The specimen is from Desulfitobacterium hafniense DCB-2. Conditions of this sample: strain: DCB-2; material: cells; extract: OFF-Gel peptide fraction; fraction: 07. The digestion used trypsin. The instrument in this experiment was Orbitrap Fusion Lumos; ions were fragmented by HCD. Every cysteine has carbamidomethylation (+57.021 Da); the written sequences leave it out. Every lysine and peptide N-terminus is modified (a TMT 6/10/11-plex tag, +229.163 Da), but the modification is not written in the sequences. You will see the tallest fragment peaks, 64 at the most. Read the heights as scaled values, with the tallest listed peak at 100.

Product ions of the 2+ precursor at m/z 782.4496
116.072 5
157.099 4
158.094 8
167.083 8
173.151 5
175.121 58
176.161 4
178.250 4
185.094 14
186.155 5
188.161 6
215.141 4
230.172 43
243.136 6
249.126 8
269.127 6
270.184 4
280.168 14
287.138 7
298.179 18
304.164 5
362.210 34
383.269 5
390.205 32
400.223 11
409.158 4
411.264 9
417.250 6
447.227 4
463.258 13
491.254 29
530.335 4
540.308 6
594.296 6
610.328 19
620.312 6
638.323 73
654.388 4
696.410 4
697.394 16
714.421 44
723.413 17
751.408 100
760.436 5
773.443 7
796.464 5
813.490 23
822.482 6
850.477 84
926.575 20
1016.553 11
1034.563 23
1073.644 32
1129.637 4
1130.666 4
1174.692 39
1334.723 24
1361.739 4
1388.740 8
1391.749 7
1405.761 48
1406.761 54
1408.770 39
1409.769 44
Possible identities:
1. CTFIVPSILER - very strong
Bond coverage: 9 of 10 | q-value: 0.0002 | From protein: precorrin-2 dehydrogenase (Dhaf_3356, B8G2M4) | Position in protein: 110-120 | Order taken from the database: P6-S7
Identified fragments: 157.099 = int. PS-CO, 158.094 = y1-NH3, 167.083 = int. PS-H2O, 175.121 = y1, 185.094 = int. PS, 215.141 = int. LE-CO, 230.172 = cleaved tag, 243.136 = int. LE, 249.126 = int. TF, 280.168 = int. PSI-H2O, 287.138 = y2-NH3, 298.179 = int. PSI, 304.164 = y2, 362.210 = a1, 390.205 = b1, 400.223 = y3-NH3, 411.264 = int. PSIL, 417.250 = y3, 463.258 = a2, 491.254 = b2, 530.335 = y4, 540.308 = int. PSILE, 610.328 = a3, 620.312 = b3-H2O, 638.323 = b3, 696.410 = y6-H2O, 697.394 = y6-NH3, 714.421 = y6, 723.413 = a4, 751.408 = b4, 773.443 = prec-H2O++, 796.464 = y7-NH3, 813.490 = y7, 822.482 = a5, 850.477 = b5, 926.575 = y8, 1016.553 = b7-H2O, 1034.563 = b7, 1073.644 = y9, 1129.637 = b8-H2O, 1174.692 = y10